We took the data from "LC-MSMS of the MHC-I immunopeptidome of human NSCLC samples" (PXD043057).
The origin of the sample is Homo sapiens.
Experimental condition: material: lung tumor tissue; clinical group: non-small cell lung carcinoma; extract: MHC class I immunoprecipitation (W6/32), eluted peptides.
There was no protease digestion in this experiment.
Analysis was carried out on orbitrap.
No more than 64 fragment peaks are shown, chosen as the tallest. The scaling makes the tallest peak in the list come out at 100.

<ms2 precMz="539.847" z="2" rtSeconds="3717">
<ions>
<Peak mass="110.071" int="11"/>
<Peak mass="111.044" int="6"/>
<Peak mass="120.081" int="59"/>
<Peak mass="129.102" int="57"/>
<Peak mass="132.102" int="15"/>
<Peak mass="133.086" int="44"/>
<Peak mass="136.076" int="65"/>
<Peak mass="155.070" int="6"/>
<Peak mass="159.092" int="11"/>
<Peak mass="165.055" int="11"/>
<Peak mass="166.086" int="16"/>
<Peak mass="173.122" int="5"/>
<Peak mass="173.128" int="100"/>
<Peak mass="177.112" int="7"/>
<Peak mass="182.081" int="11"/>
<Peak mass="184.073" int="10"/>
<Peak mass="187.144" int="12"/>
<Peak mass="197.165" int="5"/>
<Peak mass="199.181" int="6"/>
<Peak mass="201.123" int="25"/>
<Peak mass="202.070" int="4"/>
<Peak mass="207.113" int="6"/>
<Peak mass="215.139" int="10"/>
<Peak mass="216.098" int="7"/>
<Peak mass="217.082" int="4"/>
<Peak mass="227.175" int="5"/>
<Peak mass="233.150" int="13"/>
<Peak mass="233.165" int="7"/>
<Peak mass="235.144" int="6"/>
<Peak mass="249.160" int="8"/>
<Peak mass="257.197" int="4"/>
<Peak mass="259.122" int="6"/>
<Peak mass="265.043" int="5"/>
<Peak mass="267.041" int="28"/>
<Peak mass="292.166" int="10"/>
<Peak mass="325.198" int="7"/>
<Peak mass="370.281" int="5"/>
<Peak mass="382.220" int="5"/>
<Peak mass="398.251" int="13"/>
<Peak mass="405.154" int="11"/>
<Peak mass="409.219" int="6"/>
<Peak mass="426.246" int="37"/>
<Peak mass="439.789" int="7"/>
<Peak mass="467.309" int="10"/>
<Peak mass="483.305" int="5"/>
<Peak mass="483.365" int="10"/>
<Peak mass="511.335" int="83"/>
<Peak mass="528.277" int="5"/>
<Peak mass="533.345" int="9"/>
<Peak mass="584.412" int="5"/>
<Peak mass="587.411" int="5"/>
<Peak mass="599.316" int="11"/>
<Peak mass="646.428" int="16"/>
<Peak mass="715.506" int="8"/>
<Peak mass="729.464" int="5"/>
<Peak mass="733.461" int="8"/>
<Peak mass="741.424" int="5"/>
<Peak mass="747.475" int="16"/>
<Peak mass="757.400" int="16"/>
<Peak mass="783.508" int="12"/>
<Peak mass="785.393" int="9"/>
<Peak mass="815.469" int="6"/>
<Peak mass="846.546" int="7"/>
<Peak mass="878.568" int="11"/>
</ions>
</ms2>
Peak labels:
ion	m/z
y1+ +L	132.10
y2+ +T	233.15
y5+ +KLL	587.41
y6+ +K	715.51
y7+ +Y	878.57
y7++	439.79
b2+ +SL	201.12
b6+	733.46
b7+ +L	846.55
y2-H2O+	215.14
a2+	173.13
int KKL	370.28
int KKLL	483.37
int LYKK	533.35
imm(Y)	136.08
Sequences that fit:
  SLYKKLLTL [99%]
Monoisotopic mass: 1077.6798 Da
Backbone bonds with an ion: 6 of 8
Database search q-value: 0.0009
Protein match: Cytochrome b-245 chaperone 1 (CYBC1, Q9BQA9)
Location: 84-92
Protein's organism: Homo sapiens
Order not fixed by the main ion series: S1-L2, K5-L6